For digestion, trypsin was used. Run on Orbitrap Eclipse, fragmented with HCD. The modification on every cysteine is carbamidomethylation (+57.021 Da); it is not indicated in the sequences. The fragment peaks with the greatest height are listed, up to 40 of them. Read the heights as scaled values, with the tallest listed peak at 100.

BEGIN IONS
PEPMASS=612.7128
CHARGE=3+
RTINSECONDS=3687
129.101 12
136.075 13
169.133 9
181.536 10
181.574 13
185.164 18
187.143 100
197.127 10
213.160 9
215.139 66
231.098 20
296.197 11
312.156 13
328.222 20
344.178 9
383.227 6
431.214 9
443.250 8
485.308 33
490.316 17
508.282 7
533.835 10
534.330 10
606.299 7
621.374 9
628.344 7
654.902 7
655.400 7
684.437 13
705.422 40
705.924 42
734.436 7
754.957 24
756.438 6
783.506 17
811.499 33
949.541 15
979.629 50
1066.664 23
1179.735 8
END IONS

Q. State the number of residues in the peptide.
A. 17 amino acid residues.

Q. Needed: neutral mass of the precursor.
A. Subtract 1.00728 from the m/z and multiply the result by 3: 1835.117 Da.

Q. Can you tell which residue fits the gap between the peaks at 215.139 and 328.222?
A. With a residue mass of 113.084, leucine or isoleucine (L/I) matches the gap of 113.083.

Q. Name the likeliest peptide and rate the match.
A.
1. TIIVTELSPVVAKPQIK (prob. 99%)

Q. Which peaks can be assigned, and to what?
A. 485.308 = y4, 684.437 = y6, 783.506 = y7, 979.629 = y9, 490.316 = y9++, 1066.664 = y10, 533.835 = y10++, 1179.735 = y11, 654.902 = y12++, 705.422 = y13++, 754.957 = y14++, 811.499 = y15++, 215.139 = b2, 328.222 = b3, 129.101 = y1-H2O, 197.127 = b2-H2O, 187.143 = a2, 185.164 = internal IV-CO, 213.160 = internal IV, 231.098 = internal TE, 296.197 = internal PVV, 344.178 = internal TEL, 383.227 = internal SPVV, 431.214 = internal TELS, 443.250 = internal IVTE, 655.400 = y12++ isotope, 705.924 = y13++ isotope